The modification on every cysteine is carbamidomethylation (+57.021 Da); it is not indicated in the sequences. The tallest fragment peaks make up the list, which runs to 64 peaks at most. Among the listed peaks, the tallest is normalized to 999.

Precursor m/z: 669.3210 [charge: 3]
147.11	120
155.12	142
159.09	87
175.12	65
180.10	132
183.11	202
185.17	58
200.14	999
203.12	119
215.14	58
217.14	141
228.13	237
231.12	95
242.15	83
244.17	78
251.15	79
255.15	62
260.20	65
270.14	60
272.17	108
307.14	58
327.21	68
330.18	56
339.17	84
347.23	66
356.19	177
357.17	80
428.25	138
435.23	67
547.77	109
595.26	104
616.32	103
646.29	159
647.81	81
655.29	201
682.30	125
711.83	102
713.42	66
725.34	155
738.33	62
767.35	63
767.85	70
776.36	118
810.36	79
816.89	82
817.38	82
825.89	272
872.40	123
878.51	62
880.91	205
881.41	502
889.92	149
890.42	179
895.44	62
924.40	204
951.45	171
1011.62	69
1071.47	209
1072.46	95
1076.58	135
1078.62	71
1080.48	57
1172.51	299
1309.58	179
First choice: NLQVEIHTFNQSCYPR (firm)
Precursor error: -3.2 ppm
Share of listed intensity explained: 63%
Protein: UTP--glucose-1-phosphate uridylyltransferase (PSYICH_LOCUS2641, A0A9P0CL36)
Location: 185-200
Species: Psylliodes chrysocephalus
Measured neutral mass: 2004.941 Da
Peaks accounted for:
  175.12 y1
  272.17 y2
  435.23 y3
  595.26 y4
  682.30 y5
  810.36 y6
  924.40 y7
  1071.47 y8
  1172.51 y9
  1309.58 y10
  655.29 y10++
  711.83 y11++
  776.36 y12++
  825.89 y13++
  889.92 y14++
  228.13 b2
  356.19 b3
  255.15 y2-NH3
  646.29 y10-H2O++
  767.35 y12-H2O++
  767.85 y12-NH3++
  816.89 y13-H2O++
  817.38 y13-NH3++
  880.91 y14-H2O++
  881.41 y14-NH3++
  339.17 b3-NH3
  200.14 a2
  242.15 internal LQ
  251.15 internal IH
  357.17 internal QVE
  890.42 y14++ 13C

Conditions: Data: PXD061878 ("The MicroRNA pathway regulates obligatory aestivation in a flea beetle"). Origin (species): Psylliodes chrysocephalus. Sample details: material: whole body, adult females (pool of 4). The peptides come from proteins digested with trypsin. The mass spectrometer used was Q Exactive, with HCD as the fragmentation method.